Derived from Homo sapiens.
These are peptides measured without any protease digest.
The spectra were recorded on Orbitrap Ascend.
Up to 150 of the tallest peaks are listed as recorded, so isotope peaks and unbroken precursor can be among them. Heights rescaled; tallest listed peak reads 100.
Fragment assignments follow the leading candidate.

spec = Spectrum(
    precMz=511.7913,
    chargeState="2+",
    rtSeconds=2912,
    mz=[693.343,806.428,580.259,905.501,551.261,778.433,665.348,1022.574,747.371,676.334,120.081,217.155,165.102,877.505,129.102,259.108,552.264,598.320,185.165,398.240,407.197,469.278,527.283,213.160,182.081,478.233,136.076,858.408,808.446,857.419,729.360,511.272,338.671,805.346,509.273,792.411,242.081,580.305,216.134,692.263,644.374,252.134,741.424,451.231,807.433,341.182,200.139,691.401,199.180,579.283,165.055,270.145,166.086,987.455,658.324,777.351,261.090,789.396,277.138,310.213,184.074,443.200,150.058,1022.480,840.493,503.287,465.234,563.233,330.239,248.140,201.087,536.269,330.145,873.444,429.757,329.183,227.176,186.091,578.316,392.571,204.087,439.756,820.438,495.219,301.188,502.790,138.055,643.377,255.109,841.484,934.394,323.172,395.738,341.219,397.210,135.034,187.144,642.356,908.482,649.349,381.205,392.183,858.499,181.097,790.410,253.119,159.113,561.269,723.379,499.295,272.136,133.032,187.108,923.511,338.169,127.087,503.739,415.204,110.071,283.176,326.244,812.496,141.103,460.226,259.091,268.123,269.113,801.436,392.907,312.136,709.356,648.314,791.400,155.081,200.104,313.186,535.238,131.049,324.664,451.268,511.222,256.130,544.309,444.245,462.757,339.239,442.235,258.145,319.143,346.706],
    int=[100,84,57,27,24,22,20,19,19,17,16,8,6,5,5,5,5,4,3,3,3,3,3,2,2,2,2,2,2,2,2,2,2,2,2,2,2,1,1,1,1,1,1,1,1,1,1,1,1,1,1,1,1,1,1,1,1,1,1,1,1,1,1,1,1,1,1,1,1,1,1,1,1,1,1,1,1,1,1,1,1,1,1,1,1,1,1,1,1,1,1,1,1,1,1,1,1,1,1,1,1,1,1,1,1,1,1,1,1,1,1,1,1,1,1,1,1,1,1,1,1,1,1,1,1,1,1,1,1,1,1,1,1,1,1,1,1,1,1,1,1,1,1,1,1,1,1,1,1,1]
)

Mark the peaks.
217.155 → y2 +VV
330.239 → y3 +I
272.136 → b2 +DR
443.200 → b4 +NG
580.259 → b5 +H
693.343 → b6 +I
806.428 → b7 +I
905.501 → b8 +V
255.109 → b2-NH3
563.233 → b5-NH3
338.169 → b6-H2O(2+)
789.396 → b7-NH3
444.245 → b8-H2O(2+)
415.204 → a4
552.264 → a5
665.348 → a6
778.433 → a7
877.505 → a8
502.790 → precursor-H2O(2+)
1022.574 → precursor
185.165 → internal IV-CO
199.180 → internal II-CO
213.160 → internal IV
227.176 → internal II
326.244 → internal IIV
465.234 → internal RNGH
110.071 → immonium H
807.433 → b7 isotope

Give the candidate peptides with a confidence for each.
DRNGHIIVV (99%)
Likely also present: FQAPTAKEM/2 at m/z 511.75, with y1 150.058, y3 407.197, y4 478.233, y5 579.283, y6 676.334, y7 747.371, b8 873.444